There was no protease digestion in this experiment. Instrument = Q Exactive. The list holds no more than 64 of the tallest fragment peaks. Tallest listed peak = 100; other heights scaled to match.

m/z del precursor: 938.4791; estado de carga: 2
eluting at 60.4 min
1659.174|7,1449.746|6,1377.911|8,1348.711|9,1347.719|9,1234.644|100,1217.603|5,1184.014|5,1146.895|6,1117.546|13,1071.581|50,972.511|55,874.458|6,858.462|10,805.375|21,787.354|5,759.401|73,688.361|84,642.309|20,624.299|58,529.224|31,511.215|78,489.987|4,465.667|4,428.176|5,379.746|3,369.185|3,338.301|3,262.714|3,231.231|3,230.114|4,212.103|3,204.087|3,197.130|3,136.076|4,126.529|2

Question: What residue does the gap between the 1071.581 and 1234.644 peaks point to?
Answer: Gap: 163.063 | Match: tyrosine (Y) | Residue mass: 163.063

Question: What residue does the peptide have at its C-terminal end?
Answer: Valine, i.e. V.

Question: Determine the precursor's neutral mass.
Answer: Neutral mass = 2 × (m/z − 1.00728) = 1874.944 Da.

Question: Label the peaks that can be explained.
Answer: 1234.644 y_11 | 688.361 y_6 | 511.215 b_5-H2O | 759.401 y_7 | 624.299 b_6-H2O | 972.511 y_9 | 1071.581 y_10 | 529.224 b_5 | 805.375 b_7 | 642.309 b_6 | 1117.546 b_10 | 858.462 y_8 | 1348.711 y_12 M+1 | 1347.719 y_12 | 874.458 y_16-NH3(2+) | 428.176 b_4 | 1217.603 y_11-NH3 | 787.354 b_7-H2O | 136.076 imm. Y | 230.114 internal-TQ | 369.185 internal-PRD | 212.103 internal-TQ-H2O

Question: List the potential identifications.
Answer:
- [Gln->pyro-Glu]-QSTQTLYVNVAPRDTTV, near certain, 99%

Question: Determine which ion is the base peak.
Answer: The ion observed at m/z 1234.644 is y_11. It represents the last 11 residues (YVNVAPRDTTV), charge 1+.

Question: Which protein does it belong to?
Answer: Vascular cell adhesion protein 1 (VCAM1, P19320), residues 500 to 516.

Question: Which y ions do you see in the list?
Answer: y6, y7, y8, y9, y10, y11 and y12.